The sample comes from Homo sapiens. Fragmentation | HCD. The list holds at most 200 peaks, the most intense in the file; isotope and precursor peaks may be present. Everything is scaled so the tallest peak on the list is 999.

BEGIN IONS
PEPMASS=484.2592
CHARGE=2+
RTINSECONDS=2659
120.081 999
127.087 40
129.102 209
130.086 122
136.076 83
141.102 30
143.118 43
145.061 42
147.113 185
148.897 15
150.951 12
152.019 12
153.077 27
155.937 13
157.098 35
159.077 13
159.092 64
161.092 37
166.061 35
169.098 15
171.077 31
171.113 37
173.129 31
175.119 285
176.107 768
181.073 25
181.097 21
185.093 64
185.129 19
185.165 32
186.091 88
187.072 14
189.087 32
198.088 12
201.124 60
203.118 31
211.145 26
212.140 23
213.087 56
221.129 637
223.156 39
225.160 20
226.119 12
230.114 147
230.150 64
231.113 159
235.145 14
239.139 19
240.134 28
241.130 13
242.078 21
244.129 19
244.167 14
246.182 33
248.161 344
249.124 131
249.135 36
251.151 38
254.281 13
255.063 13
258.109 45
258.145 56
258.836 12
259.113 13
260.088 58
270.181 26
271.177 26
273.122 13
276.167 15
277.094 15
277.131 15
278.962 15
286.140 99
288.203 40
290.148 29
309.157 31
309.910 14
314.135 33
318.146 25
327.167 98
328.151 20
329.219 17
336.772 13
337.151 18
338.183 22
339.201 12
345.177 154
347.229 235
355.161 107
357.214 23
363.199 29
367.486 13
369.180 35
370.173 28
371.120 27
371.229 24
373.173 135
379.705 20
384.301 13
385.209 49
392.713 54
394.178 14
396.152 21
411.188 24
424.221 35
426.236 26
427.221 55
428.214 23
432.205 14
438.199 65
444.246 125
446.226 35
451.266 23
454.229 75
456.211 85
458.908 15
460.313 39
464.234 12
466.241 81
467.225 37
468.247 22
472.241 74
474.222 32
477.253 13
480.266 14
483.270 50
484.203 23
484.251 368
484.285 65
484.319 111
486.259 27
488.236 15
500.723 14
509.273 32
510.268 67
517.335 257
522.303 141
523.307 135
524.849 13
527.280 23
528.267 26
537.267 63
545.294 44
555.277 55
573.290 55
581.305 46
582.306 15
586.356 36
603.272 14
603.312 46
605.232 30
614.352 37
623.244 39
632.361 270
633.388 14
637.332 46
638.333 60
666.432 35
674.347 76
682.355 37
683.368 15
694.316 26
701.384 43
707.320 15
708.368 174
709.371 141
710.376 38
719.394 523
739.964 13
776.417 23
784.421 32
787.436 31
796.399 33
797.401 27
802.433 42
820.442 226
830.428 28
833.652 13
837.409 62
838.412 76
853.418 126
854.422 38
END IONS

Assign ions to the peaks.
120.081 -> immonium F | 129.102 -> y1-H2O | 130.086 -> y1-NH3 | 143.118 -> internal-GL-CO | 147.113 -> y1 | 161.092 -> internal-TS-CO | 171.077 -> internal-TS-H2O | 171.113 -> internal-GL | 173.129 -> internal-VT-CO | 189.087 -> internal-TS | 201.124 -> internal-VT | 221.129 -> a2 | 230.150 -> y2-H2O | 231.113 -> b2-H2O | 242.078 -> internal-SN[+0.9840]G-H2O | 248.161 -> y2 | 249.124 -> b2 | 260.088 -> internal-SN[+0.9840]G | 270.181 -> internal-GLV | 286.140 -> internal-N[+0.9840]GL | 318.146 -> b3-H2O | 329.219 -> y3-H2O | 347.229 -> y3 | 371.229 -> internal-GLVT | 373.173 -> internal-SN[+0.9840]GL | 385.209 -> internal-N[+0.9840]GLV | 460.313 -> y4 | 517.335 -> y5 | 603.272 -> b6-H2O | 614.352 -> y6-H2O | 632.361 -> y6 | 701.384 -> y7-H2O | 719.394 -> y7 | 802.433 -> y8-H2O | 820.442 -> y8

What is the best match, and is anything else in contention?
1. FTSN[+0.9840]GLVTK: very high

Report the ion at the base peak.
m/z 120.081, ion immonium F, the immonium ion of phenylalanine.

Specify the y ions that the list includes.
y1, y2, y3, y4, y5, y6, y7 and y8.

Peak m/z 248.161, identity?
At m/z 248.161: y2, corresponding to the last 2 residues (TK), charge 1+.

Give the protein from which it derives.
Cytoplasmic dynein 1 heavy chain 1 (DYNC1H1, Q14204), residues 2427 to 2435.